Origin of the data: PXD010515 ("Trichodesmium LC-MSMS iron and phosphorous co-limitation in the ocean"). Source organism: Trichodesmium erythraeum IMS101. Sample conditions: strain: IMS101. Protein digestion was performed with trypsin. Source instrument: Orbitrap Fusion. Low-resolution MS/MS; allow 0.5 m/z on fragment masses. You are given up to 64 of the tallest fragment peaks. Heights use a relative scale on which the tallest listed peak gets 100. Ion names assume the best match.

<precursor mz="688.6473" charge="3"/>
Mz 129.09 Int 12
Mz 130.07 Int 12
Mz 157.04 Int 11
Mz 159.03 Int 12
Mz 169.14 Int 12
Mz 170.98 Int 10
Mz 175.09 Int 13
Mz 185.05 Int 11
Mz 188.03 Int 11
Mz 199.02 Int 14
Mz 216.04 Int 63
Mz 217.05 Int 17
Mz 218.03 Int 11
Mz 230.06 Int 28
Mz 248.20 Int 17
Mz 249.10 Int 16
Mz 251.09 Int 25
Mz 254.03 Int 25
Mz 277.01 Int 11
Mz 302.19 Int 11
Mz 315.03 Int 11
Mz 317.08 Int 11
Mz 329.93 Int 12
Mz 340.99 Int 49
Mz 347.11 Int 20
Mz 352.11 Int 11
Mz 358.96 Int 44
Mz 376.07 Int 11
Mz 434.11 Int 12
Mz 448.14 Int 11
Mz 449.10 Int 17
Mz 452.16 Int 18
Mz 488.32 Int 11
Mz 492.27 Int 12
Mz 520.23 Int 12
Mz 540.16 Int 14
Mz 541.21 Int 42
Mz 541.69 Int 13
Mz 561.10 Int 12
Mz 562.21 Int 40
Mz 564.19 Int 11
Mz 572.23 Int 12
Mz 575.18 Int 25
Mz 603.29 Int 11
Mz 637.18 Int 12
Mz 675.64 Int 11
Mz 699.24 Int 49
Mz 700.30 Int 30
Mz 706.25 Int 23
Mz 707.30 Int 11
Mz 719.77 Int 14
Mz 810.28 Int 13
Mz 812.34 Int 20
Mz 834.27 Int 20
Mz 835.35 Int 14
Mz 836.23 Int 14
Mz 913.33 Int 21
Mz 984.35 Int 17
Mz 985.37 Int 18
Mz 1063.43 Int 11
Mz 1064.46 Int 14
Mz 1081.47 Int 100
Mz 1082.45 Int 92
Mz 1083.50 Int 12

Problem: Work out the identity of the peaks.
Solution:
248.20  y2 +TK
376.07  y3 +Q
562.21  y4 +W
699.24  y5 +H
812.34  y6 +I
913.33  y7 +T
984.35  y8 +A
1081.47  y9 +P
541.21  y9++
216.04  b2 +TN
347.11  b3 +M
492.27  b8++
230.06  y2-H2O
1064.46  y9-NH3
199.02  b2-NH3
834.27  b7-H2O
188.03  a2
159.03  immonium W

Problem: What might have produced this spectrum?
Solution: TNMFEDNMPATIHWQTK
Match confidence: almost certain, 99%
Not ruled out: n/a

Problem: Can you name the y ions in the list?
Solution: y2, y3, y4, y5, y6, y7, y8 and y9.

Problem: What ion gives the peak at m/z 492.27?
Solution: m/z 492.27 is due to b8++, that is, the first 8 residues (TNMFEDNM), charge 2+.

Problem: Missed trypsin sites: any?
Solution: Missed sites: 0.